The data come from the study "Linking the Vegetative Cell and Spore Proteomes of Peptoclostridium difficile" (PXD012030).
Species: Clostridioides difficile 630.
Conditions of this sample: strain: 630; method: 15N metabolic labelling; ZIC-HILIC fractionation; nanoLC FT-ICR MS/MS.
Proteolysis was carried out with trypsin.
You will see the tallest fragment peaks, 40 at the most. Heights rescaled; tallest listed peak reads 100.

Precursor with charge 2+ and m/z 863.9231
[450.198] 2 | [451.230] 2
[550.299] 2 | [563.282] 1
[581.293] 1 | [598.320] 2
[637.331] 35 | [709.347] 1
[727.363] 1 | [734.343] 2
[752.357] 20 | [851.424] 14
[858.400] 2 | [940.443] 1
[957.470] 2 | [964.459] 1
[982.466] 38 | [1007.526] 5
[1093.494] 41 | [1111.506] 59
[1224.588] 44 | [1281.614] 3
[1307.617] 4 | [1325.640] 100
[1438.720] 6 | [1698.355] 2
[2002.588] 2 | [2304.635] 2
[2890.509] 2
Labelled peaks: 451.230 y3 +FER; 550.299 y4 +V; 637.331 y5 +S; 752.357 y6 +D; 851.424 y7 +V; 982.466 y8 +M; 1111.506 y9 +E; 1224.588 y10 +I; 1325.640 y11 +T; 1438.720 y12 +I; 734.343 y6-18; 964.459 y8-18; 1093.494 y9-18; 598.320 b6-18; 727.363 b7-18; 858.400 b8-18; 957.470 b9-18
Match: SSNITIEMVDSVFER - 99%
Formula: C73H119N19O27S | Monoisotopic mass: 1725.8244 Da | Matched intensity: 93% | Cleavages seen: 10 of 14 | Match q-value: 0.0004 | Source protein: DUF4342 domain-containing protein (CD630_24340, Q182C1) | Position in protein: 3-17 | Protein's organism: Clostridioides difficile | Precursor neutral mass: 1725.832 Da